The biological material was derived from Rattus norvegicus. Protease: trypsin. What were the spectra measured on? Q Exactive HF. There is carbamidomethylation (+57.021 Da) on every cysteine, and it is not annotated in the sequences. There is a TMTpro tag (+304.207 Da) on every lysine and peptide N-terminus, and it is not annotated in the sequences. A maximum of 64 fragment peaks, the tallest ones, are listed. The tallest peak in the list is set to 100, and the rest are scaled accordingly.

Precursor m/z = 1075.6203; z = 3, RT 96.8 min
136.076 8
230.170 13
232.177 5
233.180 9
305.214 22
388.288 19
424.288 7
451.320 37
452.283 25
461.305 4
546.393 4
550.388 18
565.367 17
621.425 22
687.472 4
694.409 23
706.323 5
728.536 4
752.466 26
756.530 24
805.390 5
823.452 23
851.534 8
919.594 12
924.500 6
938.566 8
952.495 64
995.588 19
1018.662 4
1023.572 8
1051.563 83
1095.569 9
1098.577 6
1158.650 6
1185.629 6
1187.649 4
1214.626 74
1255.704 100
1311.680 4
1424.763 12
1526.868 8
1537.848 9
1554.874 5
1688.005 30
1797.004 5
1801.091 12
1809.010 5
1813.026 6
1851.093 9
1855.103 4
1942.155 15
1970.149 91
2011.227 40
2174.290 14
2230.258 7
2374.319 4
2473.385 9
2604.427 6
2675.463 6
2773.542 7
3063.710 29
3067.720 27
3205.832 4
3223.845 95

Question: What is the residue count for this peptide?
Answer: 20 residues in total.

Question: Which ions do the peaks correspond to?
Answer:
* 451.32 = y1
* 550.39 = y2
* 621.43 = y3
* 752.47 = y4
* 851.53 = y5
* 938.57 = y6
* 995.59 = y7
* 1158.65 = y8
* 1255.70 = y9
* 1688.01 = y10
* 1801.09 = y11
* 2011.23 = y13
* 2174.29 = y14
* 452.28 = b1
* 565.37 = b2
* 694.41 = b3
* 823.45 = b4
* 952.50 = b5
* 1051.56 = b6
* 1214.63 = b7
* 1311.68 = b8
* 1424.76 = b9
* 1537.85 = b10
* 1970.15 = b11
* 2230.26 = b13
* 2374.32 = b15
* 2473.39 = b16
* 2604.43 = b17
* 2675.46 = b18
* 424.29 = a1
* 924.50 = a5
* 1023.57 = a6
* 1942.16 = a11
* 546.39 = internal LK
* 756.53 = internal PLLK
* 136.08 = Imm-Y
* 305.21 = tag ion

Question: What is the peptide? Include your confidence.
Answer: FLEEEVYPLLKPYGSVMAVK
Posterior probability: 0.99

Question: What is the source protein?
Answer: Adenylosuccinate lyase (Adsl, A6HSY1), residues 460 to 479.

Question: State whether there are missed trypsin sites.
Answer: None present.

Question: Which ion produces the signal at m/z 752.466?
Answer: m/z 752.466, ion y4, the last 4 residues (MAVK), charge 1+.